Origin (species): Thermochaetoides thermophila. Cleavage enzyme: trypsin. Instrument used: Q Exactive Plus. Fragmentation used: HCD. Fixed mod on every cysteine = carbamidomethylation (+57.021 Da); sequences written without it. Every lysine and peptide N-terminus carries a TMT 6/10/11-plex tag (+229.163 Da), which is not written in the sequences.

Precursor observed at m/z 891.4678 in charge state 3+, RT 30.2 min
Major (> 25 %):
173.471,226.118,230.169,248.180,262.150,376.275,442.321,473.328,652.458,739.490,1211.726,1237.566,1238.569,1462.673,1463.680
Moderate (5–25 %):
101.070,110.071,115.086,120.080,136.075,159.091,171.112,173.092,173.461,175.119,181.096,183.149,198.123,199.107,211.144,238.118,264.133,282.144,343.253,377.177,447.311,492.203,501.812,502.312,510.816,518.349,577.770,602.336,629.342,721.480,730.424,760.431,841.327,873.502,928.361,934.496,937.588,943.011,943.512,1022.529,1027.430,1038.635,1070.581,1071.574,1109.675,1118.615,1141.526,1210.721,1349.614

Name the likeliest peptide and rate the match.
LVPLSPTTATPQPIVSFSDDN(deam)SR [99%]

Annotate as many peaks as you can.
101.070: Q immonium; 120.080: F immonium; 171.112: PT-CO internal; 173.092: TA internal; 175.119: y(1); 181.096: PT-H2O internal; 183.149: PL-CO internal; 198.123: PQ-CO internal; 199.107: PT internal; 211.144: PL internal; 226.118: PQ internal; 230.169: tag ion; 262.150: y(2); 343.253: b(1); 377.177: y(3); 442.321: b(2); 492.203: y(4); 652.458: b(4); 721.480: b(5)-H2O; 739.490: b(5); 841.327: y(7); 928.361: y(8); 937.588: b(7); 1027.430: y(9); 1038.635: b(8); 1109.675: b(9); 1210.721: b(10); 1211.726: b(10) iso1; 1237.566: y(11); 1238.569: y(11) iso1; 1462.673: y(13)

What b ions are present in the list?
b1, b2, b4, b5, b7, b8, b9 and b10.